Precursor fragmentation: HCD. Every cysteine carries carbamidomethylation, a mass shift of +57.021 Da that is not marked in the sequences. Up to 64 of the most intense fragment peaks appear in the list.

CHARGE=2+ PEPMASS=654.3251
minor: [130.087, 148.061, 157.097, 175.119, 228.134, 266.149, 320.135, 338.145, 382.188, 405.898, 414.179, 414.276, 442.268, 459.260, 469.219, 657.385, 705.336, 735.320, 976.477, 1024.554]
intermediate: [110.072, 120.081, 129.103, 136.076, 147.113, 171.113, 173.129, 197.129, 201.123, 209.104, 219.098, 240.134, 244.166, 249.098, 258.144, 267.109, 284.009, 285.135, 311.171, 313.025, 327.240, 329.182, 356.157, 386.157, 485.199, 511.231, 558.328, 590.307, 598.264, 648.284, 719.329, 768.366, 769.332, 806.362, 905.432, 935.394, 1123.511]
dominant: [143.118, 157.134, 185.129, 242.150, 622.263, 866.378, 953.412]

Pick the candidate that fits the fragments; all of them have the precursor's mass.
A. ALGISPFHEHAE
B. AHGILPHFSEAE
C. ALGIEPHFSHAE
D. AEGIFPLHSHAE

A. Per candidate, the matched b and y ions number 12 for A, 3 for B, 7 for C and 3 for D.

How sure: very high, 99%
Interpreted peaks: y1 148.061, y2 219.098, y3 356.157, y4 485.199, y5 622.263, y6 769.332, y7 866.378, y8 953.412, y10 1123.511, b2 185.129, b3 242.150, b5 442.268, y3-18 338.145, y8-18 935.394, a2 157.134, int(LG-28) 143.118, int(LG) 171.113, int(IS-28) 173.129, int(IS) 201.123, int(HA) 209.104, int(GIS-18) 240.134, int(HE-18) 249.098, int(GIS) 258.144, int(HE) 267.109, int(FH) 285.135, int(PFH) 382.188, int(FHE) 414.179, int(SPFH) 469.219, int(PFHE) 511.231, int(PFHEHA) 719.329, imm(H) 110.072, imm(F) 120.081